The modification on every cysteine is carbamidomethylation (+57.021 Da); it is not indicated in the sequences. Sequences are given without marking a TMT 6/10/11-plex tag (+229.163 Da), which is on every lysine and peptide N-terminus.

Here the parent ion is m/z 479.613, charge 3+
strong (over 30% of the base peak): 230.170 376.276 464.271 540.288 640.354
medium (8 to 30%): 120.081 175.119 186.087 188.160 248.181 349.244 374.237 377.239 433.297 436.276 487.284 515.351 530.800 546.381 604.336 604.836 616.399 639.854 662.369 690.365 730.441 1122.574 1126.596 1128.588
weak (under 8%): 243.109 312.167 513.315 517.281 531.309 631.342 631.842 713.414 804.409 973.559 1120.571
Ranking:
  FSPENTRK (high, 99%)
Modifications: only the fixed ones; Calculated mass: 1435.8189 Da; Share of listed intensity explained: 55%; Cleavages seen: 5 of 7; Order not fixed by the main ion series: P3-E4, T6-R7
Fragment annotation:
- cleaved tag, 230.170
- b2, 464.271
- y1, 376.276
- b4, 690.365
- b1, 377.239
- y7(2+), 530.800
- y4(2+), 374.237
- y6(2+), 487.284
- y3-17, 616.399
- y2-17, 515.351
- a1, 349.244
- y4-17, 730.441
- imm. F, 120.081
- a2, 436.276
- a4, 662.369
- y6, 973.559
- b5, 804.409

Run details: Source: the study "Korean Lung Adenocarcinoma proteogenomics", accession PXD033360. The specimen is from Homo sapiens. Protein cleavage by trypsin. Instrument used: Q Exactive. Fragmentation used: HCD.